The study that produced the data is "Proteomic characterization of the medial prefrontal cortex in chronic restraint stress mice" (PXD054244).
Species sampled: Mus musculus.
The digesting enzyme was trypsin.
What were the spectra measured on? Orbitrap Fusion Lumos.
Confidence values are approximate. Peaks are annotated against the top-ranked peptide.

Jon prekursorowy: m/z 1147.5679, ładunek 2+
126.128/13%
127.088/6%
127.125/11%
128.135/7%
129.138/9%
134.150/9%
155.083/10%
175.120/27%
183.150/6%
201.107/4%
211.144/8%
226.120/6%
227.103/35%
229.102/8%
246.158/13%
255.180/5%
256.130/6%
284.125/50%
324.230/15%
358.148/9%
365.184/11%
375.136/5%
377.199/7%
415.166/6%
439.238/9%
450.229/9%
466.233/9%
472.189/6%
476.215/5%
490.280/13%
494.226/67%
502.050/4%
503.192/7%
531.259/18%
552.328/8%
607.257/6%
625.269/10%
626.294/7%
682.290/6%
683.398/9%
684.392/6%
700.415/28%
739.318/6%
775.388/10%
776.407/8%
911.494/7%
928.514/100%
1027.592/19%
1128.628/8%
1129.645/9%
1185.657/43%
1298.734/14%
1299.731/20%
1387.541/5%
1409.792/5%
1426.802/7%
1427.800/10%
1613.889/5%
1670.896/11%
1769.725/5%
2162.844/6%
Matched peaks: 928.514 is y8, 494.226 is b5, 284.125 is internal GPE, 1185.657 is y11, 227.103 is internal PE, 700.415 is y6, 175.120 is y1, 1299.731 is y12 13C, 1027.592 is y9, 324.230 is internal PIL, 1298.734 is y12, 490.280 is y4, 246.158 is y2, 365.184 is b4, 1427.800 is y13 13C, 625.269 is b6, 155.083 is internal GP, 683.398 is y6-NH3, 466.233 is a5, 358.148 is internal PEM, 439.238 is internal PMPI, 1128.628 is y10, 229.102 is internal PM, 552.328 is internal PMPIL, 211.144 is internal PI, 911.494 is y8-NH3, 377.199 is y3, 1426.802 is y13, 183.150 is internal PI-CO, 415.166 is internal GPEM, 739.318 is b8, 682.290 is b7, 472.189 is internal PEMGG, 127.088 is internal GP-CO, 607.257 is b6-H2O, 476.215 is b5-H2O, 375.136 is internal EMGG, 201.107 is internal PM-CO
Top candidate: Q(-nh3)VGPEMGGEQLGTVPMPILMAR, 35%
Measured neutral mass: 2293.121 Da